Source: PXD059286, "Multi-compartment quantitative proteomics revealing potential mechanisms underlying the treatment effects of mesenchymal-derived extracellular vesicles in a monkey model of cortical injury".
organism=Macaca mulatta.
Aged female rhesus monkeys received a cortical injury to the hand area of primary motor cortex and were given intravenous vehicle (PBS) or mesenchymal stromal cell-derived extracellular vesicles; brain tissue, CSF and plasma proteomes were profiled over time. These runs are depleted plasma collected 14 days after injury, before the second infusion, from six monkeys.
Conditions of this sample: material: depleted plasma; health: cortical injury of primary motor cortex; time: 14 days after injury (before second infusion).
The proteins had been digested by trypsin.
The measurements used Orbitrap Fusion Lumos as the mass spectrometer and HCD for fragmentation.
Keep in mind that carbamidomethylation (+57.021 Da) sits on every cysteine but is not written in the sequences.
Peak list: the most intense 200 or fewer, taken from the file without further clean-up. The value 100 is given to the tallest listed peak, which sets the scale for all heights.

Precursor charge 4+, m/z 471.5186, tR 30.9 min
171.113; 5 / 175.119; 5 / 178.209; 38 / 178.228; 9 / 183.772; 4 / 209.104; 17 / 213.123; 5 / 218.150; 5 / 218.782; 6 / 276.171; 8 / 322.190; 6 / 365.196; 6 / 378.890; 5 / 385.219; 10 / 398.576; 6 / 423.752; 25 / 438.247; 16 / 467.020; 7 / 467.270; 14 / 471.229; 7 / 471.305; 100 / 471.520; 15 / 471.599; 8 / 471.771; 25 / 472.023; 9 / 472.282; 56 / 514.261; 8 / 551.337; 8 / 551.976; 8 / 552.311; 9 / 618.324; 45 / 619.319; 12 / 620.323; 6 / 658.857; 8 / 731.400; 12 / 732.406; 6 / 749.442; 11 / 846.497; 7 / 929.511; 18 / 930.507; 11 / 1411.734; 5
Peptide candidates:
  TKAHIQFKPTLSQQQK [90%]
PTMs: none; Formula: C84H139N25O24; Backbone bonds with an ion: 6 of 15; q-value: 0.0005
Peaks accounted for: 618.324 [y(5)], 731.400 [y(6)], 929.511 [y(8)], 551.976 [y(14)+++], 438.247 [b(4)], 551.337 [b(5)], 276.171 [b(5)++], 385.219 [y(3)-H2O], 514.261 [y(4)-NH3], 213.123 [b(2)-NH3], 467.020 [precursor-H2O++++], 467.270 [precursor-NH3++++], 471.520 [precursor++++], 209.104 [internal-AH], 322.190 [internal-AHI], 471.771 [precursor++++ iso1], 472.023 [precursor++++ iso2], 552.311 [y(14)+++ iso1], 732.406 [y(6) iso1], 930.507 [y(8) iso1]